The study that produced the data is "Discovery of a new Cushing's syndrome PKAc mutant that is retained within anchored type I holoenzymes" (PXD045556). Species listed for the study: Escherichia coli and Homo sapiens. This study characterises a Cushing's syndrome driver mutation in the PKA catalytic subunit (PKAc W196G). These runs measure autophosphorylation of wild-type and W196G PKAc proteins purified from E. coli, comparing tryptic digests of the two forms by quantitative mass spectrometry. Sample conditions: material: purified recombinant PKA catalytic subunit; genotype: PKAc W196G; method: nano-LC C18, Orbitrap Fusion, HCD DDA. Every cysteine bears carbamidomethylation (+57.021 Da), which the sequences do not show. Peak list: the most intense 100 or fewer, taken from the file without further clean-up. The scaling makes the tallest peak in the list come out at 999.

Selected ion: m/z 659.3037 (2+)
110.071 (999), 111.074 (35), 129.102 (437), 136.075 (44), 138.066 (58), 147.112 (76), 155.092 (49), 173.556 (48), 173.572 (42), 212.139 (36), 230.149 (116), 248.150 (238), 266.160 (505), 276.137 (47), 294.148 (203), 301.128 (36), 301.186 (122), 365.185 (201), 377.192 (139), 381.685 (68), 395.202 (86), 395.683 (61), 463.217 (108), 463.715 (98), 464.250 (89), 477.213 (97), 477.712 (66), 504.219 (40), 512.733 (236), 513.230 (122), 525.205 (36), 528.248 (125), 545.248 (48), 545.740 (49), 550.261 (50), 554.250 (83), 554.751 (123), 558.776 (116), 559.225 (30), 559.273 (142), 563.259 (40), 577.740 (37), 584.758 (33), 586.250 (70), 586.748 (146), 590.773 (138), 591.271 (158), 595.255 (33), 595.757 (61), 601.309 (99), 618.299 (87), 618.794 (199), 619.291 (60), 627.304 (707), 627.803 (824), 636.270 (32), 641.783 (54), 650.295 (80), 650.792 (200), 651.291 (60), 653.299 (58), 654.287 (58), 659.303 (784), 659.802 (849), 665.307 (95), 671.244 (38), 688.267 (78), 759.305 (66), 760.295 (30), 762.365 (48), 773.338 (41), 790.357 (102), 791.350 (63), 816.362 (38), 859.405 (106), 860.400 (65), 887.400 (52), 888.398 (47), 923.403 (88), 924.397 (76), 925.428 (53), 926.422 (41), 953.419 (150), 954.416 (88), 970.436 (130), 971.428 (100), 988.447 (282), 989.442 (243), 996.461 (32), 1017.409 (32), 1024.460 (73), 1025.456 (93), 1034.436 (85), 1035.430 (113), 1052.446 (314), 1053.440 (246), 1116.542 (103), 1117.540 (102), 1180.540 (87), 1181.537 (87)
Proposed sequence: HKESGNHYAM(ox)K
Reliability: 99%
Molecular formula: C55H84N18O18S
Monoisotopic mass: 1316.5932 Da
Observed mass: 1316.593 Da
Order taken from the database: S4-N6
Peak labels: immonium H at 110.071, immonium H iso1 at 111.074, y1-H2O at 129.102, immonium Y at 136.075, y1 at 147.112, y2-CH4SO at 230.149, b2-H2O at 248.150, b2 at 266.160, y2-H2O at 276.137, y2 at 294.148, internal HY at 301.128, y3-CH4SO at 301.186, y3 at 365.185, b3-H2O at 377.192, b3 at 395.202, b7 2+ at 395.683, y4-CH4SO at 464.250, b8 2+ at 477.213, b8 2+ iso1 at 477.712, b9-NH3 2+ at 504.219, b9 2+ at 512.733, b9 2+ iso1 at 513.230, y4 at 528.248, y10-CH4SO 2+ at 558.776, y10-CH4SO 2+ iso1 at 559.273, b10-NH3 2+ at 577.740, b10 2+ at 586.250, y10 2+ at 590.773, y10 2+ iso1 at 591.271, y5-CH4SO at 601.309, precursor-CH4SO 2+ at 627.304, precursor-CH4SO 2+ iso1 at 627.803, b6-NH3 at 636.270, precursor-H2O 2+ at 650.295, precursor-NH3 2+ at 650.792, precursor-NH3 2+ iso1 at 651.291, b6 at 653.299, precursor 2+ at 659.303, precursor 2+ iso1 at 659.802, y5 at 665.307, a7 at 762.365, b7-NH3 at 773.338, b7 at 790.357, b7 iso1 at 791.350, y8-CH4SO at 859.405, y8-CH4SO iso1 at 860.400, y8 at 923.403, y8 iso1 at 924.397, a8 at 925.428, a8 iso1 at 926.422, b8 at 953.419, b8 iso1 at 954.416, y9-CH4SO at 988.447, y9-CH4SO iso1 at 989.442, a9 at 996.461, b9 at 1024.460, b9 iso1 at 1025.456, y9-H2O at 1034.436, y9 at 1052.446, y9 iso1 at 1053.440, y10-CH4SO at 1116.542, y10-CH4SO iso1 at 1117.540, y10 at 1180.540, y10 iso1 at 1181.537